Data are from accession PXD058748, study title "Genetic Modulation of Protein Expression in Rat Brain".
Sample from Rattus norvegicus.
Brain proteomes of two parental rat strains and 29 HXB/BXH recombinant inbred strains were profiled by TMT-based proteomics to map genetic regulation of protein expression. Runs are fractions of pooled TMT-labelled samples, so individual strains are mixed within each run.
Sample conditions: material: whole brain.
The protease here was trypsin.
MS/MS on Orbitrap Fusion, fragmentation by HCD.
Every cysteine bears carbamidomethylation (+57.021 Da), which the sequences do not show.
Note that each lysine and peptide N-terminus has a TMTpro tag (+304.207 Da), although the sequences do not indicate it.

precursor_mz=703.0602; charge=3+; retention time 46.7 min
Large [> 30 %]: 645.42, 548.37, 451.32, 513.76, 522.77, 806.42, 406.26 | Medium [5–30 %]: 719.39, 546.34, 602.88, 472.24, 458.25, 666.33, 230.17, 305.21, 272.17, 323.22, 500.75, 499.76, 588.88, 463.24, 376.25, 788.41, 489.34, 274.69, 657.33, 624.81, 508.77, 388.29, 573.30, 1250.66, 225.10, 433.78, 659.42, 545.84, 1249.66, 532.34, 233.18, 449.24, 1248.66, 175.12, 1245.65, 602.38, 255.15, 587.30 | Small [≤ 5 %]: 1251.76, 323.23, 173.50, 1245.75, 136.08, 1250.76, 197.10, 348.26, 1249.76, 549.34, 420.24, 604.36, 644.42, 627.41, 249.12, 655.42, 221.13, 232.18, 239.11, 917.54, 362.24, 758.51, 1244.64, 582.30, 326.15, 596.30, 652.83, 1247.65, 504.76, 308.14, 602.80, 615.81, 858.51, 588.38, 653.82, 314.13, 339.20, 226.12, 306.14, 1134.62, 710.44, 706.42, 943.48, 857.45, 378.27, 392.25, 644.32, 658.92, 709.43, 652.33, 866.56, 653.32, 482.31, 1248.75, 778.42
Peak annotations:
mz,ion
451.32,y1 +K
548.37,y2 +P
274.69,y2 2+
645.42,y3 +P
323.22,y3 2+
758.51,y4 +L
406.26,b1 +T
604.36,b3 +PT
719.39,b4 +D
806.42,b5 +S
943.48,b6 +H
472.24,b6 2+
522.77,b7 2+ +T
596.30,b8 2+ +F
624.81,b9 2+ +G
627.41,y3-H2O
788.41,b5-H2O
463.24,b6-H2O 2+
513.76,b7-H2O 2+
587.30,b8-H2O 2+
615.81,b9-H2O 2+
666.33,b10-H2O 2+
378.27,a1
778.42,a5
197.10,internal SH-CO
221.13,internal TF-CO
225.10,internal SH
239.11,internal HT
249.12,internal TF
306.14,internal TFG
308.14,internal SHT-H2O
314.13,internal PTD
326.15,internal SHT
305.21,cleaved tag
What it could be:
1. TPTDSHTFGTLPPK (confidence 0.99)
PTMs: only the fixed ones
Theoretical neutral mass: 2106.1607 Da
Intensity explained: 58%
Backbone bonds with an ion: 12 of 13
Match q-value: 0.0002
Source protein: PPFIA binding protein 1 (Ppfibp1, A0A8I6ATF2)
Location: 492-505
Organism: Rattus norvegicus
Neutral mass: 2106.159 Da
Stretches of unproven order: P2-T3